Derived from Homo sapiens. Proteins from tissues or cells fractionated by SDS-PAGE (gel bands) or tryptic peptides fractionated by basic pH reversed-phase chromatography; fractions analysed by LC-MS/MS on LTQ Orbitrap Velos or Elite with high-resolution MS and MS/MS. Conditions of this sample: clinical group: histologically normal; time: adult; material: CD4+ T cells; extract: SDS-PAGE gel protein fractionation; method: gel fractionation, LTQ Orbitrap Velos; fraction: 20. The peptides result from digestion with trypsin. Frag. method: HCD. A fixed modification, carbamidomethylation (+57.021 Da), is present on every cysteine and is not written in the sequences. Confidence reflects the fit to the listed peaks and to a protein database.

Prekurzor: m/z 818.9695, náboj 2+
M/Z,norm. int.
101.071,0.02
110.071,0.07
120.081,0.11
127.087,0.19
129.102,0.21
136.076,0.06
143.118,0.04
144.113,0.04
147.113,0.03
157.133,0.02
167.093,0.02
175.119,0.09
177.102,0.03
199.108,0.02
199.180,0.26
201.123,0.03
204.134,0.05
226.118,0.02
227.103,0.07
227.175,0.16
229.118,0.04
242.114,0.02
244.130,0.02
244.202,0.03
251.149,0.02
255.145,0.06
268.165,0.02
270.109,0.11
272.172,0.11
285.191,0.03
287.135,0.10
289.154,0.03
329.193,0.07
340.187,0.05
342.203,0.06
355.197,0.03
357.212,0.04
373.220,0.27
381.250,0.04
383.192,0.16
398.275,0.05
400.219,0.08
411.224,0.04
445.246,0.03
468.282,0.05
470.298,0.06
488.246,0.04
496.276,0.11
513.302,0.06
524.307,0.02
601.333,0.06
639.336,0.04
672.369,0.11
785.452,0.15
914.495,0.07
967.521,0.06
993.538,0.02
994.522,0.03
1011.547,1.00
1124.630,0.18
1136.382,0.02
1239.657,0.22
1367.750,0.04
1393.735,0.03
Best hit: (carb)-LLKDLPELALDTPR (95%)
Calculated monoisotopic mass: 1635.9196 Da | Intensity explained: 62% | Source protein: Programmed cell death protein 4 (PDCD4, Q53EL6)
Annotated peaks: y9 (1011.547); y3 (373.220); y11 (1239.657); a1 (129.102); y10 (1124.630); y7 (785.452); y2 (272.172); y6 (672.369); b4-NH3 (496.276); y1 (175.119); internal PE (227.103); y8 (914.495); b4 (513.302); internal LKDL (470.298); y5 (601.333); y2-NH3 (255.145); internal LPE (340.187); b3 (398.275); internal PELALD (639.336); y4 (488.246); internal DL (229.118); internal PELA (411.224); internal LKD (357.212); b3-NH3 (381.250); y12 (1367.750); internal DL-CO (201.123); y9-NH3 (994.522); internal PELAL (524.307); internal KD (244.130); internal TP (199.108); y9-H2O (993.538)